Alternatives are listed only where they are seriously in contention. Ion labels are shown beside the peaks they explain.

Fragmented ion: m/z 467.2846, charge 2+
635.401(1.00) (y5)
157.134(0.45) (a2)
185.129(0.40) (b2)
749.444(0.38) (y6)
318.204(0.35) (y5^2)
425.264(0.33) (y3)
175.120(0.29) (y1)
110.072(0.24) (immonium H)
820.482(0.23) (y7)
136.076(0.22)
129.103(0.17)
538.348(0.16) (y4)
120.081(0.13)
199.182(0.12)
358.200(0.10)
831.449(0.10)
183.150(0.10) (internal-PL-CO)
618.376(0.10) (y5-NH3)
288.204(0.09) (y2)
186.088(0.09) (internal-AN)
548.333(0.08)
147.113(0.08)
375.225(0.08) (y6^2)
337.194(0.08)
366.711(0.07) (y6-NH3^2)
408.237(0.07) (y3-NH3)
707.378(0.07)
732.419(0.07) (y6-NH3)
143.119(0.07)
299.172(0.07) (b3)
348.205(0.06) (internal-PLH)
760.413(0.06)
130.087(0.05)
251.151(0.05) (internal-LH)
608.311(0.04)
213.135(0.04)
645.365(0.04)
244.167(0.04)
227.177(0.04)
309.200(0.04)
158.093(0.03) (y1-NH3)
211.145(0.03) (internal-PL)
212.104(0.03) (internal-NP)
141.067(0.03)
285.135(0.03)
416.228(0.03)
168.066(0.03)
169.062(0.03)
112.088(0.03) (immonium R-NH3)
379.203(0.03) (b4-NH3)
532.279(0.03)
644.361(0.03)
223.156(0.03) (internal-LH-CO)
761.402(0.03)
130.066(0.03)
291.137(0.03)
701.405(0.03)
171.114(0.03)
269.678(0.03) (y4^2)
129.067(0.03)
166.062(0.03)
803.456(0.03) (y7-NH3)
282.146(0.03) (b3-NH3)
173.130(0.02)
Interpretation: LANPLHLR 90%; LAGGPIHIR 5%
Mods: none
Chemical formula: C42H72N14O10
Theoretical neutral mass: 932.5556 Da
Backbone bonds with an ion: 7 of 7
Order not shown by the fragments: none

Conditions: The enzyme used for digestion was trypsin. Precursor fragmentation: HCD.